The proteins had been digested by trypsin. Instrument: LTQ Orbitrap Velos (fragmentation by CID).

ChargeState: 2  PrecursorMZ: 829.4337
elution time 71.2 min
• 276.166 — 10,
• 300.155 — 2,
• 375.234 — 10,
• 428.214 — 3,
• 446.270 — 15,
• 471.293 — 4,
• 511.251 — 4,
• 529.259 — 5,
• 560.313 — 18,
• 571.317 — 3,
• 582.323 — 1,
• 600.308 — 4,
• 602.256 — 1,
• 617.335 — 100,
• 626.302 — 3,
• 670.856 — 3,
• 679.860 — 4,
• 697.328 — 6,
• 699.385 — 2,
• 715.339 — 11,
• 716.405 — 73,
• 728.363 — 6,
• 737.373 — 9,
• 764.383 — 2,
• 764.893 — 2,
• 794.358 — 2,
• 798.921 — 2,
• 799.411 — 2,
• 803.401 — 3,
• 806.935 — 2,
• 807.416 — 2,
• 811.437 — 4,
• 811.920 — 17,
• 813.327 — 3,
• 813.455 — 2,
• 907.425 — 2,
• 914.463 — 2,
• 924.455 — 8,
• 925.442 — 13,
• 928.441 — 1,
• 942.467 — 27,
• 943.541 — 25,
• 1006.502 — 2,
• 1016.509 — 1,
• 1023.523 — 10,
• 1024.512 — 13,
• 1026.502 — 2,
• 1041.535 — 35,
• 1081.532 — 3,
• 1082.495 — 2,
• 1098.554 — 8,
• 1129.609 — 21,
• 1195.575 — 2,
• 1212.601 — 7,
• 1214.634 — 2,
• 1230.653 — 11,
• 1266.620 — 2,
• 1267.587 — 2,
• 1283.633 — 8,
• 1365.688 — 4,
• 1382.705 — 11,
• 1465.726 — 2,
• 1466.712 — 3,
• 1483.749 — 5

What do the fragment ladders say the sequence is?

The precursor ion (m/z 829.4337, charge 2+) has a neutral mass of 1656.853 Da.

The y series is read from the C-terminus and starts from water plus a proton (19.018):
y2 276.166: +257.148 = a gap that fits E + K, or R + T (order open)
y3 375.234: +99.068 = V
y4 446.270: +71.036 = A
y5 560.313: +114.043 = N
y6 617.335: +57.022 = G
y7 716.405: +99.070 = V
y? 1129.609: +413.204 = an unassigned stretch
y? 1230.653: +101.044 = T
The whole peptide (MH+) lies 427.21 above the last y ion, matching an unassigned stretch

b series, reading in from the N-terminus, initial value a proton (1.007):
b? 300.155: +299.148 = a gap that fits L/I + W (order open)
b? 428.214: +128.059 = Q
b? 529.259: +101.045 = T
b? 715.339: +186.080 = W
b? 942.467: +227.128 = a gap that fits A + R, or L/I + N, or Q + V (order open)
b? 1041.535: +99.068 = V
b? 1098.554: +57.019 = G
b? 1212.601: +114.047 = N
b? 1283.633: +71.032 = A
b? 1382.705: +99.072 = V
b? 1483.749: +101.044 = T
Beyond the last b ion, up to the whole peptide (MH+, less water): 156.10 = R

Combined: {299.148}QTW{227.128}VGNAVTR. These steps give only the mass of each gap.

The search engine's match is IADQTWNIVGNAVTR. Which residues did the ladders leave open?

299.148: IAD, 299.148 by calculation
227.128: NI, 227.127 by calculation
Calculated mass 1656.858 Da; observed 1656.853 Da.

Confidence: very strong, 99%
Annotated peaks:
* 276.17 = y2
* 300.16 = b3
* 375.23 = y3
* 428.21 = b4
* 446.27 = y4
* 511.25 = b5-18
* 529.26 = b5
* 560.31 = y5
* 600.31 = y6-17
* 617.34 = y6
* 670.86 = y12-18^2
* 679.86 = y12^2
* 697.33 = b6-18
* 715.34 = b6
* 716.41 = y7
* 728.36 = y13-18^2
* 737.37 = y13^2
* 764.38 = y14-17^2
* 924.46 = b8-18
* 925.44 = b8-17
* 942.47 = b8
* 1023.52 = b9-18
* 1024.51 = b9-17
* 1041.54 = b9
* 1081.53 = b10-17
* 1098.55 = b10
* 1129.61 = y10
* 1195.58 = b11-17
* 1212.60 = b11
* 1230.65 = y11
* 1283.63 = b12
* 1365.69 = b13-17
* 1382.71 = b13
* 1466.71 = b14-17
* 1483.75 = b14